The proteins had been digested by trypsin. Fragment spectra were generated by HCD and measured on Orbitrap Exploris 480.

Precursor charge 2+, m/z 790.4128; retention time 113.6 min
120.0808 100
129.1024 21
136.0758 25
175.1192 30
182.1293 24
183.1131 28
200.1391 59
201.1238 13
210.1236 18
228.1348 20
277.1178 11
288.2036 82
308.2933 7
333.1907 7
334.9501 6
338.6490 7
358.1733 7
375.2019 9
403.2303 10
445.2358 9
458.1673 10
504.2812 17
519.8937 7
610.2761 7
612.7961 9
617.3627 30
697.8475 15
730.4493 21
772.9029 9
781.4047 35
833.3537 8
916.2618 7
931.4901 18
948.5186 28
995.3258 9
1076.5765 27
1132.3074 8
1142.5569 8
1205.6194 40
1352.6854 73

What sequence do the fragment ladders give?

The precursor has m/z 790.4128 and charge 2+, which gives a neutral mass of 1578.811 Da.

Starting from water plus a proton (19.018), the y series reads from the C-terminus:
y1 175.1192: +156.1014 = R
y2 288.2036: +113.0844 = L/I
y3 403.2303: +115.0267 = D
y4 504.2812: +101.0509 = T
y5 617.3627: +113.0815 = L/I
y6 730.4493: +113.0866 = L/I
y? 948.5186: +218.0693 = possibly A + M(+15.99), or M + S (order not shown)
y? 1076.5765: +128.0579 = Q
y? 1205.6194: +129.0429 = E
y? 1352.6854: +147.0660 = F
Gap between the last y ion and the whole peptide (MH+): 227.13 = possibly A + R, or L/I + N, or Q + V (order not shown)

The b-ion series, read from the N-terminus, with a start of 1.007 (one proton):
b2 228.1348: +227.1275 = possibly A + R, or L/I + N, or Q + V (order not shown)
b3 375.2019: +147.0671 = F

These steps get as far as [gap 227.1275]FEQ[gap 218.0693]LLTDLR, leaving the gaps open. Mass does not tell L from I, so L stands for either.

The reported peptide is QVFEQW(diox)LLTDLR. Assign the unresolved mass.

The gap of 227.1275 is QV, calculated 227.127.
The gap of 218.0693 is W(diox), calculated 218.069.
Peptide mass: 1578.804 Da (calculated).

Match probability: 90%
Interpreted peaks: {"Imm-F": 120.0808, "y1": 175.1192, "a2": 200.1391, "b2-H2O": 210.1236, "b2": 228.1348, "internal FE": 277.1178, "y2": 288.2036, "b3-NH3": 358.1733, "b3": 375.2019, "y3": 403.2303, "y4": 504.2812, "y5": 617.3627, "y6": 730.4493, "precursor-H2O 2+": 781.4047, "b6-NH3": 833.3537, "y7-NH3": 931.4901, "y7": 948.5186, "y8": 1076.5765, "y9": 1205.6194, "y10": 1352.6854}